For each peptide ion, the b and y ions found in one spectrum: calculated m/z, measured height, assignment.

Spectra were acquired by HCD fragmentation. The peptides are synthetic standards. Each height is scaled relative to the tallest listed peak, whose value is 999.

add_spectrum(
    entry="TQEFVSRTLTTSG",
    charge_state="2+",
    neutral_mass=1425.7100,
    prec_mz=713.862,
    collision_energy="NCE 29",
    data=[(163.07, 240, "y2"), (230.11, 999, "b2"), (264.12, 180, "y3"), (359.16, 480, "b3"), (365.17, 120, "y4"), (506.22, 90, "b4"), (822.43, 490, "y8"), (848.43, 60, "b7"), (921.50, 360, "y9"), (949.47, 160, "b8"), (1062.56, 300, "b9"), (1068.57, 539, "y10"), (1163.61, 230, "b10"), (1197.61, 899, "y11"), (1264.65, 80, "b11")]
)

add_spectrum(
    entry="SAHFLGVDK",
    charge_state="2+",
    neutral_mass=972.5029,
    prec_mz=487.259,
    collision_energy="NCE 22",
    data=[(147.11, 70, "y1"), (159.08, 30, "b2"), (262.14, 60, "y2"), (296.14, 140, "b3"), (408.22, 999, "y7^2+"), (418.23, 50, "y4"), (443.20, 50, "b4"), (443.74, 60, "y8^2+"), (531.31, 60, "y5"), (556.29, 30, "b5"), (613.31, 10, "b6"), (678.38, 120, "y6"), (712.38, 30, "b7"), (815.44, 30, "y7"), (827.40, 40, "b8")]
)

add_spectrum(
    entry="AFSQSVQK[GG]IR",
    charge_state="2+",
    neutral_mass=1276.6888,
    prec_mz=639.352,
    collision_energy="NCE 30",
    data=[(175.12, 210, "y1"), (219.11, 330, "b2"), (288.20, 170, "y2"), (306.14, 100, "b3"), (422.75, 20, "y6^2+"), (434.20, 20, "b4"), (486.78, 40, "y7^2+"), (530.34, 190, "y3"), (603.83, 60, "y9^2+"), (620.30, 10, "b6"), (658.40, 659, "y4"), (757.47, 390, "y5"), (844.50, 999, "y6"), (972.56, 220, "y7"), (990.50, 20, "b8"), (1059.59, 549, "y8"), (1103.58, 20, "b9")]
)

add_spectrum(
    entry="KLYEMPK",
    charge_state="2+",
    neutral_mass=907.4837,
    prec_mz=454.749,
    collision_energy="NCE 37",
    data=[(147.11, 220, "y1"), (242.19, 40, "b2"), (244.17, 999, "y2"), (375.21, 190, "y3"), (405.25, 10, "b3"), (504.25, 50, "y4"), (665.33, 30, "b5"), (667.31, 160, "y5"), (780.40, 90, "y6")]
)

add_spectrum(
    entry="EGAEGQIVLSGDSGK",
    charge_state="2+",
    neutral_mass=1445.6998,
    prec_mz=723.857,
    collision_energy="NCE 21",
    data=[(187.07, 42, "b2"), (204.13, 42, "y2"), (258.11, 166, "b3"), (291.17, 125, "y3"), (387.15, 208, "b4"), (406.19, 42, "y4"), (463.21, 291, "y5"), (550.25, 749, "y6"), (572.23, 166, "b6"), (595.31, 83, "y12^2+"), (630.83, 83, "y13^2+"), (663.33, 916, "y7"), (685.32, 250, "b7"), (762.40, 999, "y8"), (784.38, 208, "b8"), (875.48, 541, "y9"), (897.47, 166, "b9"), (984.50, 42, "b10"), (1003.54, 125, "y10"), (1060.56, 375, "y11"), (1189.61, 125, "y12")]
)

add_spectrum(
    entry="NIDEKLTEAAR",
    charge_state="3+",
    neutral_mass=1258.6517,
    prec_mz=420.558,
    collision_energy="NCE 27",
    data=[(175.12, 150, "y1"), (246.16, 130, "y2"), (274.15, 80, "y5^2+"), (300.65, 30, "b5^2+"), (317.19, 529, "y3"), (357.20, 10, "b6^2+"), (394.73, 20, "y7^2+"), (407.72, 20, "b7^2+"), (446.24, 819, "y4"), (459.26, 30, "y8^2+"), (507.76, 110, "b9^2+"), (516.77, 140, "y9^2+"), (543.28, 30, "b10^2+"), (547.28, 999, "y5"), (573.31, 70, "y10^2+"), (600.30, 220, "b5"), (660.37, 390, "y6"), (713.38, 90, "b6"), (814.43, 20, "b7")]
)

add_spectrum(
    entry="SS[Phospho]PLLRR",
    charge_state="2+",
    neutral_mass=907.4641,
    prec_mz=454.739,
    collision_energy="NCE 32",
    data=[(175.12, 509, "y1"), (279.20, 30, "y4^2+"), (327.72, 999, "y5^2+"), (331.22, 60, "y2"), (444.30, 110, "y3"), (557.39, 110, "y4")]
)

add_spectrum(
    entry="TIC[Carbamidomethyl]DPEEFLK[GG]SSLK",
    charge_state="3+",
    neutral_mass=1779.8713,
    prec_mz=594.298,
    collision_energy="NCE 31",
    data=[(147.11, 100, "y1"), (215.14, 230, "b2"), (260.20, 40, "y2"), (347.23, 80, "y3"), (375.17, 30, "b3"), (395.25, 60, "y6^2+"), (434.26, 250, "y4"), (468.78, 70, "y7^2+"), (490.20, 70, "b4"), (587.25, 30, "b5"), (597.82, 10, "y9^2+"), (646.35, 999, "y10^2+"), (676.40, 390, "y5"), (703.86, 80, "y11^2+"), (716.29, 60, "b6"), (783.88, 300, "y12^2+"), (789.48, 270, "y6"), (840.42, 20, "y13^2+"), (845.33, 100, "b7"), (936.55, 250, "y7"), (992.40, 40, "b8"), (1065.59, 150, "y8"), (1194.64, 50, "y9"), (1291.69, 200, "y10"), (1406.72, 10, "y11")]
)